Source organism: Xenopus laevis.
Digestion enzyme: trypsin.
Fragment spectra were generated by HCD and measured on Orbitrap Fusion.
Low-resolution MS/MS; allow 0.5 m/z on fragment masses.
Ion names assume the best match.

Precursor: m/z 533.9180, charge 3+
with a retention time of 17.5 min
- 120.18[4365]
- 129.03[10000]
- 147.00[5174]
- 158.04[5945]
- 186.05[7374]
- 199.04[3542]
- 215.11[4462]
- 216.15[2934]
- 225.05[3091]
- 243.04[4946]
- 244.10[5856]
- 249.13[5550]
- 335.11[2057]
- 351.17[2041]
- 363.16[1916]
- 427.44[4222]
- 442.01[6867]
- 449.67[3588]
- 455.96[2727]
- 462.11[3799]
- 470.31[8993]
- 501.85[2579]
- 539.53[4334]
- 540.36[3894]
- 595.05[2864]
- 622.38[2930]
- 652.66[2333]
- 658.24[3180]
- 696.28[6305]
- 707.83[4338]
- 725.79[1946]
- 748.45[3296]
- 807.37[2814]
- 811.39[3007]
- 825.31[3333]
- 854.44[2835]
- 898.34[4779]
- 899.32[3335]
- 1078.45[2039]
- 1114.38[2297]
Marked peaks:
| m/z | ion |
|---|---|
| 129.03 | y1-H2O |
| 186.05 | b2 |
| 158.04 | a2 |
| 147.00 | y1 |
| 243.04 | b3 |
| 898.34 | y9 |
| 215.11 | a3 |
| 120.18 | imm(F) |
| 707.83 | y14²⁺ |
| 449.67 | y9²⁺ |
| 899.32 | y9+i |
| 225.05 | b3-H2O |
| 811.39 | y8 |
| 622.38 | y12²⁺ |
| 1114.38 | y11 |
| 351.17 | y3 |
Top candidate: NAGNESESGGAFKGFK (very high)
Formula: C68H102N20O25
Mass error: -0.2 ppm
Precursor neutral mass: 1598.732 Da